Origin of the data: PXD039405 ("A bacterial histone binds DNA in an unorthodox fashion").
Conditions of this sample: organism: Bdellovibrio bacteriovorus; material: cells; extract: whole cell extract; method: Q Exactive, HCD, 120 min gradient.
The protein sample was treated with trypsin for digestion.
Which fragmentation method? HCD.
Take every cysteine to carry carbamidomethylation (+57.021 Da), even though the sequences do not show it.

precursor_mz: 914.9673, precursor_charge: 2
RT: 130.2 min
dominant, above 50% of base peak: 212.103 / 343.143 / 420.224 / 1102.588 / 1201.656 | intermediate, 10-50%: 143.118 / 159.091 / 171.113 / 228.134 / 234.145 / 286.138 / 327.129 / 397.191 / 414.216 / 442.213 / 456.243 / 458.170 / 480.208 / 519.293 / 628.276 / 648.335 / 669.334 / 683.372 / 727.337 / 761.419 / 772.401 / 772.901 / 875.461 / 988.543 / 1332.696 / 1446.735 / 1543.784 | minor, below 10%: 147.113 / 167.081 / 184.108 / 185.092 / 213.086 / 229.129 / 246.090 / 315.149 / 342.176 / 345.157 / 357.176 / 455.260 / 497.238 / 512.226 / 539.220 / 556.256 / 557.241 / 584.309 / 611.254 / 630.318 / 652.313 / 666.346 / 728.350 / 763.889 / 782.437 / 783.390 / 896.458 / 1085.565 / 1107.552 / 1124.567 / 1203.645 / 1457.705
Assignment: GLDPNMVNLNIEVWSK, 0.99
Mass error: +0.6 ppm
Backbone bonds with an ion: 14 of 15
Observed mass: 1827.920 Da
Stretches of unproven order: G1-L2
Identified fragments: y1 147.113; y2 234.145; y3 420.224; y4 519.293; y5 648.335; y6 761.419; y7 875.461; y8 988.543; y9 1102.588; y10 1201.656; y11 1332.696; y12 1446.735; y13 1543.784; y13++ 772.401; b2 171.113; b3 286.138; b5 497.238; b6 628.276; b7 727.337; y5-H2O 630.318; y9-NH3 1085.565; y13-NH3++ 763.889; b5-NH3 480.208; b6-NH3 611.254; a2 143.118; internal PN-CO 184.108; internal DP-CO 185.092; internal PN 212.103; internal DP 213.086; internal NL 228.134; internal NM 246.090; internal DPN 327.129; internal NLN 342.176; internal PNM 343.143; internal NMV 345.157; internal NIE 357.176; internal PNMV 442.213; internal NLNI 455.260; internal NIEV 456.243; internal DPNM 458.170; internal PNMVN 556.256; internal PNMVNL 669.334; imm W 159.091; y13++ isotope 772.901